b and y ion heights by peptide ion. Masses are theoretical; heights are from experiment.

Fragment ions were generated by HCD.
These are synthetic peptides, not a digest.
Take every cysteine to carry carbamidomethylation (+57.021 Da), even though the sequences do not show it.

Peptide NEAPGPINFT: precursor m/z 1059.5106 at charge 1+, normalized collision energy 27
    244.093,3 (b(2))
    315.130,3 (b(3))
    591.314,10 (y(5))
    648.335,2 (y(6))
    679.341,5 (b(7))
    745.388,100 (y(7))
    793.384,2 (b(8))
    816.425,13 (y(8))
    940.452,3 (b(9))

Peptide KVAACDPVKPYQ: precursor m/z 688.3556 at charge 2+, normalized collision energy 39
    147.076,100 (y(1))
    228.171,19 (b(2))
    299.208,11 (b(3))
    310.140,57 (y(2))
    370.245,8 (b(4))
    407.193,70 (y(3))
    530.276,8 (b(5))
    535.287,43 (y(4))
    645.302,43 (b(6))
    731.409,22 (y(6))
    742.355,5 (b(7))
    841.424,14 (b(8))
    846.436,3 (y(7))
    969.519,5 (b(9))
    1006.466,3 (y(8))
    1077.503,3 (y(9))
    1148.541,8 (y(10))

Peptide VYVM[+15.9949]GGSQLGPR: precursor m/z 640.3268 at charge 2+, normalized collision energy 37
    175.119,4 (y(1))
    263.139,89 (b(2))
    272.172,8 (y(2))
    329.193,29 (y(3))
    362.207,11 (b(3))
    442.277,13 (y(4))
    459.727,8 (y(9)^2)
    509.261,4 (y(10)^2)
    570.336,7 (y(5))
    657.368,9 (y(6))
    714.389,16 (y(7))
    771.411,100 (y(8))
    918.446,24 (y(9))
    1017.515,8 (y(10))

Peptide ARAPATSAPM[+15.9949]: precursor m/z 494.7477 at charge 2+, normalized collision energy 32
    166.053,18 (y(1))
    228.146,2 (b(2))
    263.106,100 (y(2))
    299.183,2 (b(3))
    334.143,3 (y(3))
    467.272,2 (b(5))
    568.320,2 (b(6))
    655.352,11 (b(7))
    726.389,44 (b(8))

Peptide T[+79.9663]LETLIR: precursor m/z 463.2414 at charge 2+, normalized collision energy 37
    175.119,33 (y(1))
    288.203,12 (y(2))
    401.287,15 (y(3))
    502.335,100 (y(4))
    631.377,97 (y(5))
    744.461,58 (y(6))

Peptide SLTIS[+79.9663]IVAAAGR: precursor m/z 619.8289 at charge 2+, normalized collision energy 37
    175.119,24 (y(1))
    201.123,68 (b(2))
    232.140,10 (y(2))
    302.171,27 (b(3))
    303.178,17 (y(3))
    374.215,31 (y(4))
    445.252,74 (y(5))
    544.320,100 (y(6))
    657.404,31 (y(7))
    824.403,20 (y(8))

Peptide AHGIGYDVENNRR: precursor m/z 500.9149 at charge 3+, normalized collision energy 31
    175.119,7 (y(1))
    209.103,31 (b(2))
    266.125,7 (b(3))
    280.157,3 (y(4)^2)
    379.209,1 (b(4))
    394.212,28 (y(6)^2)
    436.230,3 (b(5))
    451.726,1 (y(7)^2)
    533.257,2 (y(8)^2)
    559.306,1 (y(4))
    561.768,14 (y(9)^2)
    618.310,12 (y(10)^2)
    646.821,100 (y(11)^2)
    714.321,2 (b(7))
    715.350,2 (y(12)^2)